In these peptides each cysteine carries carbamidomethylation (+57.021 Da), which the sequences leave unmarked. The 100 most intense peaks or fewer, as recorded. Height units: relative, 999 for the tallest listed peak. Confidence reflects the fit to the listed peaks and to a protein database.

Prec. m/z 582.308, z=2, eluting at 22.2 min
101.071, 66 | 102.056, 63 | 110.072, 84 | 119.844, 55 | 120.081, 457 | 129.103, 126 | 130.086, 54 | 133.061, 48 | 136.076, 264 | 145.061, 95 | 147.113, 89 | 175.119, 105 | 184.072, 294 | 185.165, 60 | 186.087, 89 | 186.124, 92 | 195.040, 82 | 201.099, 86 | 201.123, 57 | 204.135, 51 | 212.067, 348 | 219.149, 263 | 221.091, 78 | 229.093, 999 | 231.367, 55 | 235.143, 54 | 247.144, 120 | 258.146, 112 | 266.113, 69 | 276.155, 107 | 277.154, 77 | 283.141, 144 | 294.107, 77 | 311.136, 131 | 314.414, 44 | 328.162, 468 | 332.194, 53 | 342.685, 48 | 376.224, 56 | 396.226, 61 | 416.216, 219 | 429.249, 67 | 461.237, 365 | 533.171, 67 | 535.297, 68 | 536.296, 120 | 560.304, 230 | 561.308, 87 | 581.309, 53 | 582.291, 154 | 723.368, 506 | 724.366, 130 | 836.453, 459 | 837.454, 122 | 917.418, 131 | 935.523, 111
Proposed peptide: NNVIYVGQEK (confident)
PTMs: none | Chemical formula: C51H82N14O17 | Intensity explained: 60% | Bond coverage: 7 of 9 | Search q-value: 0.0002 | Neutral mass: 1162.601 Da
Labelled peaks: immonium Q 101.071, immonium E 102.056, y1-H2O 129.103, y1-NH3 130.086, immonium Y 136.076, y1 147.113, int GQ 186.087, a2 201.099, b2-NH3 212.067, b2 229.093, y2-H2O 258.146, y2 276.155, int IY 277.154, b3-NH3 311.136, b3 328.162, int VIY 376.224, y4 461.237, y5 560.304, y5 iso1 561.308, y6 723.368, y6 iso1 724.366, y7 836.453, y7 iso1 837.454, y8 935.523

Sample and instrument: The proteins underwent trypsin digestion. For these measurements the instrument was Q Exactive HF and fragmentation was done by HCD.